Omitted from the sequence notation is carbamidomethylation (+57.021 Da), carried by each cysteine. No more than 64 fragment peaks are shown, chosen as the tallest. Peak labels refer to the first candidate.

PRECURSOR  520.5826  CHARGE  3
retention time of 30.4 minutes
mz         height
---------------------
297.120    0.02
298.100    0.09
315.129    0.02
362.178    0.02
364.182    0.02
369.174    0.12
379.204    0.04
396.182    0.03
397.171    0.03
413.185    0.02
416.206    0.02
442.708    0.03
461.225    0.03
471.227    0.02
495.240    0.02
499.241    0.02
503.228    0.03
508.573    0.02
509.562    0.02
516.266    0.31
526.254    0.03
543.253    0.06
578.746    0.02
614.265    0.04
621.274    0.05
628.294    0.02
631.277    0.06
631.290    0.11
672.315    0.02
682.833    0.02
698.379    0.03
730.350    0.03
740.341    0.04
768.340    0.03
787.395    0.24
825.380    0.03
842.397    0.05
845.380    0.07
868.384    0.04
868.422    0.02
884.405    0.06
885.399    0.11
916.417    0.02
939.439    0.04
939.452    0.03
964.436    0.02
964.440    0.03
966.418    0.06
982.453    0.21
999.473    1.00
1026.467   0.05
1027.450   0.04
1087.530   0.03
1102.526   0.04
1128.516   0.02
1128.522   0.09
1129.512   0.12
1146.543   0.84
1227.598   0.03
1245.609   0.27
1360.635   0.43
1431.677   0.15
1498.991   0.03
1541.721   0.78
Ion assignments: 297.12 is b3-H2O, 298.10 is b3-NH3, 315.13 is b3, 362.18 is y3-NH3, 379.20 is y3, 397.17 is b4-NH3, 442.71 is y7-H2O++, 499.24 is y4-NH3, 516.27 is y4, 543.25 is b5-H2O, 614.27 is y5-NH3, 621.27 is internal PDRDH, 631.29 is y5, 672.32 is y11-NH3++, 768.34 is internal PDRDHF, 787.40 is y6, 884.41 is y7-H2O, 885.40 is y7-NH3, 982.45 is y8-NH3, 999.47 is y8, 1026.47 is b9-H2O, 1027.45 is b9-NH3, 1128.52 is y9-H2O, 1129.51 is y9-NH3, 1146.54 is y9, 1227.60 is y10-H2O, 1245.61 is y10, 1360.64 is y11, 1431.68 is y12
Peptide: QADVFPDRDHFGR
Estimated probability: 99%
Modifications: none | Formula: C68H98N22O21 | Calculated mass: 1558.7277 Da | Mass error: -1.1 ppm | Bond coverage: 9 of 12 | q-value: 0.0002 | From protein: Methylcrotonoyl-CoA carboxylase beta chain, mitochondrial (MCCC2, Q9HCC0) | Taxon: Homo sapiens | Precursor neutral mass: 1558.726 Da

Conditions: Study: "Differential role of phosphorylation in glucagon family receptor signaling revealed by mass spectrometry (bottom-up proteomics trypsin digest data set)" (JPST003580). The sample was taken from Homo sapiens. Sample details: strain: FreeStyle 293-F; material: cells; treatment: glucagon (1-29); dose: 1 µM; time: 10 min. Proteolysis was carried out with trypsin.